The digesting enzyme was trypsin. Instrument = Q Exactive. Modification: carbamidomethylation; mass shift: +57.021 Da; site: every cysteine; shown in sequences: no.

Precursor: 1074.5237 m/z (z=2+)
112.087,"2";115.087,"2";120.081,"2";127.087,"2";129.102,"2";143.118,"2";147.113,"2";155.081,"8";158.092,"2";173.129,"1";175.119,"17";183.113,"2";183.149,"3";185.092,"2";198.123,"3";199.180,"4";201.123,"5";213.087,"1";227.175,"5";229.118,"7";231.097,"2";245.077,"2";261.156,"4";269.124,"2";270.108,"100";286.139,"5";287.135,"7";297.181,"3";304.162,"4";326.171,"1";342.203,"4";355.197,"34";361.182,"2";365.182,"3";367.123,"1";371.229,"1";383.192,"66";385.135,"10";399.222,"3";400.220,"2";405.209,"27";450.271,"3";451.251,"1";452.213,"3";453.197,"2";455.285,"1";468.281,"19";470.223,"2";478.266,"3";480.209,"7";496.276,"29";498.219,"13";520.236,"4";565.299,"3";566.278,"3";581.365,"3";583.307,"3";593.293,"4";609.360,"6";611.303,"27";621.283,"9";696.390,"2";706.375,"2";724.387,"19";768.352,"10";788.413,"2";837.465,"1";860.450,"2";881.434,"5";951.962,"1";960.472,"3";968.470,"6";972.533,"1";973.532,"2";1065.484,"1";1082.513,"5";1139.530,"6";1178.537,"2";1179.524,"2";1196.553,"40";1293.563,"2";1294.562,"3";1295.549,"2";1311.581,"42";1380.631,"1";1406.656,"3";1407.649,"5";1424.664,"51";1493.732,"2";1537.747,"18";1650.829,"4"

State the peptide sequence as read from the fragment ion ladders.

The neutral mass of the precursor (m/z 1074.5237, 2+) is 2147.033 Da.

Stepping through the y ions from the C-terminus, beginning from water plus a proton (19.018):
y1 175.119: +156.101 = R
y2 304.162: +129.043 = E
y3 405.209: +101.047 = T
y4 520.236: +115.027 = D
y5 621.283: +101.047 = T
y6 768.352: +147.069 = F
y7 881.434: +113.082 = L/I
y8 968.470: +87.036 = S
y9 1082.513: +114.043 = N
y10 1139.530: +57.017 = G
y11 1196.553: +57.023 = G
y12 1311.581: +115.028 = D
y13 1424.664: +113.083 = L/I
y14 1537.747: +113.083 = L/I
y15 1650.829: +113.082 = L/I
Whole peptide (MH+) minus the last y ion: 497.21 = a stretch that the mass alone does not identify

b-ion ladder, read starting at the N-terminus, from a single proton (1.007):
b2 229.118: +228.111 = a gap, perhaps D + L/I, or E + V, or M + P
b3 326.171: +97.053 = P
b4 383.192: +57.021 = G
b5 498.219: +115.027 = D
b6 611.303: +113.084 = L/I
b7 724.387: +113.084 = L/I
b8 837.465: +113.078 = L/I

So far the sequence reads [gap 228.111]PGDLLLDGGNSLFTDTER, with masses in place of the unread parts. L = Leu or Ile.

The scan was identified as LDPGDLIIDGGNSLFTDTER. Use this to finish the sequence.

- LD: calculated 228.111, observed 228.111
The whole peptide comes to 2147.038 Da, against 2147.033 measured.

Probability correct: 0.99
Explained peaks: Imm-R-NH3 112.09, Imm-F 120.08, int PG-CO 127.09, int PG 155.08, y1-NH3+ 158.09, y1+ 175.12, int DP-CO 185.09, int LI-CO 199.18, a2+ 201.12, int DP 213.09, int LI 227.18, b2+ 229.12, int TE 231.10, int DPG 270.11, int GDL 286.14, y2-NH3+ 287.14, y2+ 304.16, b3+ 326.17, int DLI 342.20, a4+ 355.20, b4-H2O+ 365.18, b4+ 383.19, int DPGD 385.14, int GDLI 399.22, y3+ 405.21, int DLII 455.29, a5+ 470.22, b5-H2O+ 480.21, int PGDLI 496.28, b5+ 498.22, y4+ 520.24, a6+ 583.31, b6-H2O+ 593.29, int PGDLII 609.36, b6+ 611.30, y5+ 621.28, a7+ 696.39, b7-H2O+ 706.38, b7+ 724.39, y6+ 768.35, b8+ 837.47, y7+ 881.43, y18-NH3++ 951.96, y18++ 960.47, y8+ 968.47, y9-NH3+ 1065.48, y9+ 1082.51, y10+ 1139.53, y11-H2O+ 1178.54, y11-NH3+ 1179.52, y11+ 1196.55, y12-H2O+ 1293.56, y12-NH3+ 1294.56, y12+ 1311.58, y13-H2O+ 1406.66, y13-NH3+ 1407.65, y13+ 1424.66, y14+ 1537.75, y15+ 1650.83